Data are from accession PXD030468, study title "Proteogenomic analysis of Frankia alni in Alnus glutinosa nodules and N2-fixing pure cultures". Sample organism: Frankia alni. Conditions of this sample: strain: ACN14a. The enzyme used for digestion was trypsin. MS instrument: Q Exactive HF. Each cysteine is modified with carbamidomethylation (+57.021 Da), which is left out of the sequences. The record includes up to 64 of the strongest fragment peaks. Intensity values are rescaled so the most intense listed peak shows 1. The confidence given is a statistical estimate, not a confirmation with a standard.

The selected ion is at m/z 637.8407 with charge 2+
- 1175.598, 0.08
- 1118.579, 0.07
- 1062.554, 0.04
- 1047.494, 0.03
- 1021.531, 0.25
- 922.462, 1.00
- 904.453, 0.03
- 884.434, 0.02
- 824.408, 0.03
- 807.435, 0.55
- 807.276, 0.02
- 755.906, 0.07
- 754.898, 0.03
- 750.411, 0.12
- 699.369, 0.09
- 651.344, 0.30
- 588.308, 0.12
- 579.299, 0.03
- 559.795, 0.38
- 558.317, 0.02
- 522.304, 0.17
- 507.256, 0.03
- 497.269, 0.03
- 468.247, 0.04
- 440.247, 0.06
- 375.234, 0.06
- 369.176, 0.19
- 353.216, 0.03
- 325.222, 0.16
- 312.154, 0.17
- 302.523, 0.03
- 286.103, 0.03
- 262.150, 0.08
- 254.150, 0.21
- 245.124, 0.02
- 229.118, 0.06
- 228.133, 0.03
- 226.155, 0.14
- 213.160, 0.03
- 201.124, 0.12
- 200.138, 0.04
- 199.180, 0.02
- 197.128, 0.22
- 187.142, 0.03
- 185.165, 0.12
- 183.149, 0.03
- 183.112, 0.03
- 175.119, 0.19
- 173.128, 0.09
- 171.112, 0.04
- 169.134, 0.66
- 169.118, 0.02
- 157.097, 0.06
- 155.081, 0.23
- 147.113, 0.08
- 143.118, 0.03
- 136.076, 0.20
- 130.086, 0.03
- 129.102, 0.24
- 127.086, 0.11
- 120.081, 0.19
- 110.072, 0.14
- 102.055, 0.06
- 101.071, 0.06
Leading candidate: VGPVDGVEFLSR (near certain)
Theoretical neutral mass: 1273.6667 Da; Matched intensity: 83%; Backbone bonds with an ion: 11 of 11; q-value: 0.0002; From protein: O-succinylbenzoate--CoA ligase (OSB-CoA synthetase) (O-succinylbenzoyl-CoA synthetase) (FRAAL1950, Q0RPD3); Location: 109-120; Taxon: Frankia alni; Observed mass: 1273.667 Da; Residues the ladder does not order: none
Marked peaks: imm(E) 102.055; imm(F) 120.081; internal-GP-CO 127.086; a2 129.102; internal-GP 155.081; b2 157.097; internal-PV-CO 169.134; internal-LS-CO 173.128; y1 175.119; internal-LS-H2O 183.112; internal-PV 197.128; internal-LS 201.124; a3 226.155; internal-VE 229.118; y2-NH3 245.124; b3 254.150; y2 262.150; internal-PVD 312.154; a4 325.222; b4 353.216; internal-GPVD 369.176; y3 375.234; a5 440.247; b5 468.247; b6-H2O 507.256; y4 522.304; y10++ 559.795; y11-H2O++ 579.299; y11++ 588.308; y5 651.344; y6 750.411; y7 807.435; y8-H2O 904.453; y8 922.462; y9 1021.531; y10 1118.579; y11 1175.598